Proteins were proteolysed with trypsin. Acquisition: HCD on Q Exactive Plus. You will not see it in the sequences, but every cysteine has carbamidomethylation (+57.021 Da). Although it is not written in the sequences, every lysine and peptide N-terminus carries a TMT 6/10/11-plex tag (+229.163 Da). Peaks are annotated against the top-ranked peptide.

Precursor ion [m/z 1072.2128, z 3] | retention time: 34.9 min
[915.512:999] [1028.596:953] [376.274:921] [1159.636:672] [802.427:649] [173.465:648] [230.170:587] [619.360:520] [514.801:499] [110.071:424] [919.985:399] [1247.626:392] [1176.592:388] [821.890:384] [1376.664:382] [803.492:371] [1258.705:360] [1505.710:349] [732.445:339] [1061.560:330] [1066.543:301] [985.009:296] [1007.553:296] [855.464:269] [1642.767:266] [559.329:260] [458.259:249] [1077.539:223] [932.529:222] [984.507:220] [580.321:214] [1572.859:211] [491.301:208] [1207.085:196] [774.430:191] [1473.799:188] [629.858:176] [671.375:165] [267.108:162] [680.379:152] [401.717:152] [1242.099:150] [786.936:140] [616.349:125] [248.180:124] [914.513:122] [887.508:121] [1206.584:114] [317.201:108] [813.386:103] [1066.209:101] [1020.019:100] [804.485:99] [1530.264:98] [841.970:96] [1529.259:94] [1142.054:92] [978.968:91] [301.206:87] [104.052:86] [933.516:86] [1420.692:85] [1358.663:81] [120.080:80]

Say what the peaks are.
y1: 376.274
y2: 491.301
y3: 619.360
y4: 732.445
y6: 932.529
y7: 1061.560
y8: 1176.592
y9: 1247.626
y10: 1376.664
y11: 1505.710
y12: 1642.767
y12++: 821.890
y15++: 978.968
b1: 317.201
b3: 559.329
b4: 616.349
b5: 802.427
b6: 915.512
b7: 1028.596
b8: 1159.636
b9: 1258.705
b11: 1473.799
b12: 1572.859
b13++: 855.464
b14++: 919.985
b15++: 984.507
b16++: 1020.019
b17++: 1077.539
b18++: 1142.054
b19++: 1206.584
b20++: 1242.099
y6-H2O: 914.513
y10-H2O: 1358.663
a5: 774.430
precursor-H2O+++: 1066.209
precursor-NH3+++: 1066.543
HE internal: 267.108
M immonium: 104.052
H immonium: 110.071
tag ion: 230.170
b15++ isotope: 985.009
b19++ isotope: 1207.085

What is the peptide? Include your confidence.
SIEGWIIMVTNVHEEADEEAIQDK
Match probability: 99%

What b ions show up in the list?
b1, b3, b4, b5, b6, b7, b8, b9, b11, b12, b13, b14, b15, b16, b17, b18, b19 and b20.

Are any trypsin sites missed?
None.

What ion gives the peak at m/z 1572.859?
m/z 1572.859 is labelled b12, which refers to the first 12 residues (SIEGWIIMVTNV), charge 1+.

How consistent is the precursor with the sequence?
Calc. m/z 1072.2163, error -3.2 ppm.